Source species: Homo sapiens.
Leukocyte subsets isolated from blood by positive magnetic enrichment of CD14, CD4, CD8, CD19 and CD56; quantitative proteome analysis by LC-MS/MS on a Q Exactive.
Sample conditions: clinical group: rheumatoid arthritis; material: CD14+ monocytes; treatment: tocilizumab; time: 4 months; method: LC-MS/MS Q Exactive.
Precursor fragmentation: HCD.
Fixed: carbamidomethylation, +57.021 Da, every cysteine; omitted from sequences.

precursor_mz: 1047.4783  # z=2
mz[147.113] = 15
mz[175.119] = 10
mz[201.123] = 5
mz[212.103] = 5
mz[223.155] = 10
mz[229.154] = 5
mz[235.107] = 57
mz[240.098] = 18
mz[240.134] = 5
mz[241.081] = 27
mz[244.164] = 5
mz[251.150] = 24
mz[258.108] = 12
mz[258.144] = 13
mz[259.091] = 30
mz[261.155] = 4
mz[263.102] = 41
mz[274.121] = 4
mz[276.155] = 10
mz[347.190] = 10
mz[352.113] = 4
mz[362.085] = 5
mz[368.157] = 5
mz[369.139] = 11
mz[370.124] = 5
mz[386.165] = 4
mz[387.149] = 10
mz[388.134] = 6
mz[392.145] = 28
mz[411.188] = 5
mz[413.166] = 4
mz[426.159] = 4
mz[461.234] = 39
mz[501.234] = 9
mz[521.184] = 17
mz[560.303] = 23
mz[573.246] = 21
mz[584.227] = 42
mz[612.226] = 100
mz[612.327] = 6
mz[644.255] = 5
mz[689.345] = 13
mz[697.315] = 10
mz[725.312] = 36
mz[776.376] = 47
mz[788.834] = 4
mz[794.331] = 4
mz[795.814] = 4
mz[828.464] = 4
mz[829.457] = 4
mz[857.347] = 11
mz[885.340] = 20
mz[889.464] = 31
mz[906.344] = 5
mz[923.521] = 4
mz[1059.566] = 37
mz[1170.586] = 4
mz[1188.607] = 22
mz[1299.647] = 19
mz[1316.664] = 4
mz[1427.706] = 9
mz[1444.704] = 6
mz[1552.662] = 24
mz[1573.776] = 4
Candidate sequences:
1) DFEEEQQEGLLSEVNAEK, probability 99%
Theoretical neutral mass: 2092.9437 Da
Intensity explained: 59%
Cleavages seen: 14 of 17
Protein: Transcriptional repressor CTCF (CTCF, P49711)
Protein's organism: Homo sapiens
Neutral mass: 2092.942 Da
Peak labels:
235.107	a2
776.376	y7
263.102	b2
461.234	y4
1059.566	y10
889.464	y8
259.091	internal-EE
392.145	b3
241.081	internal-EE-H2O
560.303	y5
1188.607	y11
1299.647	y12-NH3
240.098	internal-EQ-H2O
521.184	b4
147.113	y1
258.144	y2-H2O
689.345	y6
258.108	internal-EQ
369.139	internal-EEQ-H2O
347.190	y3
276.155	y2
387.149	internal-EEQ
1427.706	y13-NH3
388.134	internal-EEE
368.157	internal-EQQ-H2O
201.123	internal-LS
906.344	b7
370.124	internal-EEE-H2O
1170.586	y11-H2O
1316.664	y12
386.165	internal-EQQ
1573.776	y14